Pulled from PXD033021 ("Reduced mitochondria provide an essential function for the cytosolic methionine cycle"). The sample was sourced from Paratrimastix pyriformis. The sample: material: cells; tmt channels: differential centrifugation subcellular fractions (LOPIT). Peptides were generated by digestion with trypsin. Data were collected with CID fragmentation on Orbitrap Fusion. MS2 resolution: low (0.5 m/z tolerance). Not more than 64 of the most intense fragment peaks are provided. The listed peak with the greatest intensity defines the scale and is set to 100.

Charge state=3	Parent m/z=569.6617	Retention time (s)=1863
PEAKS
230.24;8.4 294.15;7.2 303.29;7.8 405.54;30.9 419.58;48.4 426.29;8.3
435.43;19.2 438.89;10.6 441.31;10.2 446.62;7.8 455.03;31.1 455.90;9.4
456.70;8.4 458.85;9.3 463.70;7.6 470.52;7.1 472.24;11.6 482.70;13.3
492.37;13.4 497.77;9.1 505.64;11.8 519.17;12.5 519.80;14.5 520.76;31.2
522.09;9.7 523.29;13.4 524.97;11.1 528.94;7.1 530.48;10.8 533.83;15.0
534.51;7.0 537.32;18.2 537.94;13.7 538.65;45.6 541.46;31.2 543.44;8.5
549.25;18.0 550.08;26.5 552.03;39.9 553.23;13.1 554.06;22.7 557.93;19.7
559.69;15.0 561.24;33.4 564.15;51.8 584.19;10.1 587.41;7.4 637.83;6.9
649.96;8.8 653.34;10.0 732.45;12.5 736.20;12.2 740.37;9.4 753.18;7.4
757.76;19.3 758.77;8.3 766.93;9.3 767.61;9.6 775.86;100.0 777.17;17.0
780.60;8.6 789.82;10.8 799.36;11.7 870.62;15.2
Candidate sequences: {"(tmt)-K(tmt)IHAEEHAASR": "highly likely"}
PTMs: a TMT 6/10/11-plex tag on the N-terminus and a TMT 6/10/11-plex tag on K1
Elemental formula: C68[13C]8H125N21[15N]2O21
Monoisotopic mass: 1705.9629 Da
Mass error: +0.2 ppm
Backbone bonds with an ion: 5 of 10
Source protein: F-box domain-containing protein (PAPYR_180, A0ABQ8UV29)
Position in protein: 1098-1108
Order not shown by the fragments: I2-H3, H7-S10
Marked peaks: {"b3++": 419.58, "y10++": 561.24, "y5+": 541.46, "b4++": 455.03, "y7+": 799.36, "b6++": 584.19, "b10++": 766.93, "b1+": 587.41, "b1++": 294.15}